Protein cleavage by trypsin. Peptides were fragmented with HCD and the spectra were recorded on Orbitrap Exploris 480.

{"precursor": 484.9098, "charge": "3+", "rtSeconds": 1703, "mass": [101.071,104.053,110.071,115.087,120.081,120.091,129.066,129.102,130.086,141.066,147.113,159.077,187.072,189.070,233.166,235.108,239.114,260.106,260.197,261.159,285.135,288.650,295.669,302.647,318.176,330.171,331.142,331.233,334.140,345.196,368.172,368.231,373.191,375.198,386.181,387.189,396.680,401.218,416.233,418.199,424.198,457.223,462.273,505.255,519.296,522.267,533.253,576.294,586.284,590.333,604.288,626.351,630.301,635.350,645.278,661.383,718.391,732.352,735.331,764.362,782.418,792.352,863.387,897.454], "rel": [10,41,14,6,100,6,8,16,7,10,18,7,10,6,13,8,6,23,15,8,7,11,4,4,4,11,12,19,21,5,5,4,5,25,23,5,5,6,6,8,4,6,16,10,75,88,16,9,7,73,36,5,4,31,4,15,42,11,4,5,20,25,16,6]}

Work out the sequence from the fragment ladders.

For the precursor at m/z 484.9098 in charge state 3+, the neutral mass is 1451.708 Da.

y series, C-terminal residue first, counted from water plus a proton (19.018):
y1 147.113: +128.095 = K
y2 260.197: +113.084 = L/I
y3 331.233: +71.036 = A
y4 462.273: +131.040 = M
y5 519.296: +57.023 = G
y6 590.333: +71.037 = A
y7 661.383: +71.050 = A
y8 718.391: +57.008 = G
How far from the last y ion to MH+? 734.32 = an unread stretch

b series | from N-terminus | start H+ (1.007):
b ion 386.181: +385.174 = an unread stretch
b ion 533.253: +147.072 = F
b ion 604.288: +71.035 = A
b ion 735.331: +131.043 = M
b ion 792.352: +57.021 = G
b ion 863.387: +71.035 = A

That gives [385.174]FAMGAAGMALK; these steps do not settle the rest. I and L are not distinguished.

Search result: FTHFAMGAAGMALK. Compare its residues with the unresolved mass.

Gap 385.174 -> FTH (385.175)
Whole peptide: calculated 1451.705 Da, measured 1451.708.

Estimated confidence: 99%
Matched peaks: 147.113: y1; 260.197: y2; 331.233: y3; 462.273: y4; 519.296: y5; 590.333: y6; 295.669: y6 2+; 661.383: y7; 718.391: y8; 386.181: b3; 533.253: b4; 604.288: b5; 302.647: b5 2+; 735.331: b6; 368.172: b6 2+; 792.352: b7; 396.680: b7 2+; 863.387: b8; 129.102: y1-H2O; 130.086: y1-NH3; 586.284: b5-H2O; 505.255: a4; 576.294: a5; 101.071: internal GA-CO; 129.066: internal GA; 189.070: internal MG; 239.114: internal TH; 260.106: internal AMG; 285.135: internal HF; 331.142: internal AMGA; 373.191: internal GMAL; 457.223: internal THFA; 104.053: immonium M; 110.071: immonium H; 120.081: immonium F